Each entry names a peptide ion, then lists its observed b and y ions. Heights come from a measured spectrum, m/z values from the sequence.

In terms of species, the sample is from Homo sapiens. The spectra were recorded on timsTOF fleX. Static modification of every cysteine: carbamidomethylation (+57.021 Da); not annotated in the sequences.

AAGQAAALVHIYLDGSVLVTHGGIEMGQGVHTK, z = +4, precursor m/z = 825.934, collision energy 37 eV
819.436 849 b_17^2 / 953.994 1000 y_19^2 / 1003.568 788 b_11 / 1011.507 667 y_20^2 / 1101.587 500 b_23^2
1149.581 424 y_22^2 / 1279.716 167 b_13

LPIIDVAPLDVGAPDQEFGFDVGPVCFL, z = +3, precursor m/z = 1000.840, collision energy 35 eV
722.445 217 b_7 / 819.497 935 b_8 / 906.439 522 y_8 / 932.582 870 b_9 / 1047.609 1000 b_10
1053.507 261 y_9 / 1146.677 739 b_11

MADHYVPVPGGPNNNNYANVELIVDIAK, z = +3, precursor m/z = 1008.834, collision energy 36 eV
900.540 514 y_8 / 913.424 919 b_8 / 920.907 662 b_17^2 / 950.992 973 y_17^2 / 979.503 662 y_18^2
999.608 162 y_9 / 1008.013 771 y_19^2 / 1010.476 933 b_9 / 1013.447 933 b_19^2 / 1056.540 622 y_20^2
1062.981 1000 b_20^2 / 1067.498 635 b_10 / 1113.651 1000 y_10 / 1184.688 865 y_11

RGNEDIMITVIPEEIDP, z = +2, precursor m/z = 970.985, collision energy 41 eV
911.472 207 y_8 / 929.451 793 b_8 / 1012.520 845 y_9 / 1030.499 1000 b_9 / 1129.567 1000 b_10

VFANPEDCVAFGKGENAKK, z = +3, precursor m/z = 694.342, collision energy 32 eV
825.401 803 y_15^2 / 882.423 1000 y_16^2 / 917.941 869 y_17^2 / 933.377 459 b_8 / 978.537 754 y_9
991.475 721 y_18^2 / 1049.574 803 y_10

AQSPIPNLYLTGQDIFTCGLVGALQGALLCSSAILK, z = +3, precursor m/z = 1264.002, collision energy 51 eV
891.497 178 y_8 / 966.026 294 y_19^2 / 984.515 281 b_9 / 1004.581 390 y_9 / 1016.550 82 y_20^2
1075.618 370 y_10 / 1090.084 308 y_21^2 / 1097.599 582 b_10 / 1132.639 1000 y_11 / 1146.626 658 y_22^2
1198.647 240 b_11 / 1260.698 445 y_12 / 1373.782 144 y_13